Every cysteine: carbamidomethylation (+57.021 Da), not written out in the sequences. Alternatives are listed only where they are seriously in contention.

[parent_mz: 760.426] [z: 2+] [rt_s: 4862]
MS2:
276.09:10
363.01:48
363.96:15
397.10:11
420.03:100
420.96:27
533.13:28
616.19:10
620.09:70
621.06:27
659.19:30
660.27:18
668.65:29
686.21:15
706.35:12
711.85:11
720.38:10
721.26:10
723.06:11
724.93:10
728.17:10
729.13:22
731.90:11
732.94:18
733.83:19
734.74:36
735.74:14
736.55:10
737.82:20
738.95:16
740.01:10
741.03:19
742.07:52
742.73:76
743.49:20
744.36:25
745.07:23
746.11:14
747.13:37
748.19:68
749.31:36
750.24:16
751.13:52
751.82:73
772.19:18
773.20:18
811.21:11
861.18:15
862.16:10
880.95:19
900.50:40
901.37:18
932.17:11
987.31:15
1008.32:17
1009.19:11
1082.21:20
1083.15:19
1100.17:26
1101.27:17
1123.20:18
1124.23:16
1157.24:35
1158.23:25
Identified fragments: 420.03: y4; 620.09: y6; 748.19: y7; 751.13: precursor-H2O++; 363.01: y3; 900.50: b8; 749.31: y7 M+1; 659.19: b6; 533.13: y5; 621.06: y6 M+1; 420.96: y4 M+1; 901.37: b8 M+1; 772.19: b7; 1008.32: y9; 987.31: b9; 363.96: y3 M+1; 861.18: y8; 397.10: b4; 1009.19: y9 M+1; 724.93: y13++; 862.16: y8 M+1; 276.09: y2
Match: AIIVDFIQSLGSTR [confident, 99%]
PTMs: none; Chemical formula: C68H114N18O21; Theoretical neutral mass: 1518.8406 Da; Share of listed intensity explained: 43%; Backbone bonds with an ion: 10 of 13; Measured neutral mass: 1518.837 Da; Stretches of unproven order: I2-V4, T13-R14

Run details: Digestion protease: trypsin. Fragmentation | CID. The fragment scans are low resolution (about ±0.5 m/z).